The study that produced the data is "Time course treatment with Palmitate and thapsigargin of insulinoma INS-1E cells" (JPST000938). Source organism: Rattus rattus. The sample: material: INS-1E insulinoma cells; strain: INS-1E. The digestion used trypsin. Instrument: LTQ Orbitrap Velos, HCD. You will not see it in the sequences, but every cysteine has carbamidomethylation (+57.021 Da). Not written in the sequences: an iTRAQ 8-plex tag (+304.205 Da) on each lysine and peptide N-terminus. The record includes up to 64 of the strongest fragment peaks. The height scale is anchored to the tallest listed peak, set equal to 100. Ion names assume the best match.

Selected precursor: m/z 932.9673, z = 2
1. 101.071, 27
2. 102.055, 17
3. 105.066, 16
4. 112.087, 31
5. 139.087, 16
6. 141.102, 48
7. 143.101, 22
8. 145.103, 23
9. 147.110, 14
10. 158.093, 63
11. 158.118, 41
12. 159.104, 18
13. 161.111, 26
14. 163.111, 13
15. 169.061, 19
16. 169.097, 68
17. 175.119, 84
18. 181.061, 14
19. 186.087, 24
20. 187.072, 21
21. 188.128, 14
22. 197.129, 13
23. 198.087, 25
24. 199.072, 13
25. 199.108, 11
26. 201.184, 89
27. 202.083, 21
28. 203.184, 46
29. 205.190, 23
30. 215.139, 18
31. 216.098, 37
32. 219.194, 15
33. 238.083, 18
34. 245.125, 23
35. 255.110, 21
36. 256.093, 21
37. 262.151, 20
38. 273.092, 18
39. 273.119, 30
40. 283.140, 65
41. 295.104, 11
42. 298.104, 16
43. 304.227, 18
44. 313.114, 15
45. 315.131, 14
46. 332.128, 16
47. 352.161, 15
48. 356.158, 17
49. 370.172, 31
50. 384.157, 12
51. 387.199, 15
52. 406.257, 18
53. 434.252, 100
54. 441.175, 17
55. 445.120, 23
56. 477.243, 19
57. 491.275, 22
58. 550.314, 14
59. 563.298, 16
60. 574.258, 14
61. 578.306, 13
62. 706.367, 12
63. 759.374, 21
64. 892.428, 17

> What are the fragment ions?
b_1 434.252, y_1 175.119, int(PAN) 283.140, y_1-17 158.093, int(PANS) 370.172, imm. R-17 112.087, int(GSQ) 273.119, imm. Q 101.071, y_2-17 245.125, b_2 491.275, int(GSQ-18) 255.110, y_7 759.374, y_2 262.151, y_4 477.243, a_1 406.257, b_6 892.428, imm. E 102.055, int(QGE) 315.131, a_3 550.314, y_5-17 574.258, b_3 578.306, b_4 706.367

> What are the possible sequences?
{"EGSQGELTPANSQSR": 0.99}

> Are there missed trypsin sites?
No, none.

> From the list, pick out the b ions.
b1, b2, b3, b4 and b6.

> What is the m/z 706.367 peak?
The peak at m/z 706.367 is assigned to b_4, which represents the first 4 residues (EGSQ), charge 1+.

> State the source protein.
COP9 signalosome complex subunit 1 (Gps1, P97834, Rattus norvegicus), residues 452 to 466.